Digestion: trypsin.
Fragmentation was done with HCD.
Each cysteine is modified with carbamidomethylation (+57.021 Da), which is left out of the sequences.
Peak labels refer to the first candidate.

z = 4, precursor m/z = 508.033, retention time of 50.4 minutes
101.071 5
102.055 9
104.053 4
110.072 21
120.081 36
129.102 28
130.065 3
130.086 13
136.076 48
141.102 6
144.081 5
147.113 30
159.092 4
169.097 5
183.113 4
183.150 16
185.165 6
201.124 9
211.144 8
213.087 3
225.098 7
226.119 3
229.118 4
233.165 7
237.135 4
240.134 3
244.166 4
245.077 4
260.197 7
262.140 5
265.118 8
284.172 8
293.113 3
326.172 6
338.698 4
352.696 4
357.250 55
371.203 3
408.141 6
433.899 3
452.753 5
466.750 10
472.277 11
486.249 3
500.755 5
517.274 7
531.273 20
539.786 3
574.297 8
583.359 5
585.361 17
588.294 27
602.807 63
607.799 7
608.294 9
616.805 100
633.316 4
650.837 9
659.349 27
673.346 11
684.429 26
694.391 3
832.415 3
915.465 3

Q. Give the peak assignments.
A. y1 +K at 147.113, y2 +L at 260.197, y3 +P at 357.250, y4 +D at 472.277, y5 +L at 585.361, y6 +V at 684.429, b5²⁺ at 352.696, b7²⁺ +VE at 466.750, b8²⁺ +E at 531.273, b9²⁺ +N at 588.294, b10²⁺ +G at 616.805, b11²⁺ +I at 673.346, y1-H2O at 129.102, y1-NH3 at 130.086, b7-NH3 at 915.465, b10-H2O²⁺ at 607.799, b10-NH3²⁺ at 608.294, PL-CO internal at 183.150, EV-CO internal at 201.124, PL internal at 211.144, DP internal at 213.087, EV internal at 229.118, LDP internal at 326.172, immonium E at 102.055, immonium Y at 136.076

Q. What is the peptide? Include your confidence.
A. VYRREVEENGIVLDPLK - secure, 99%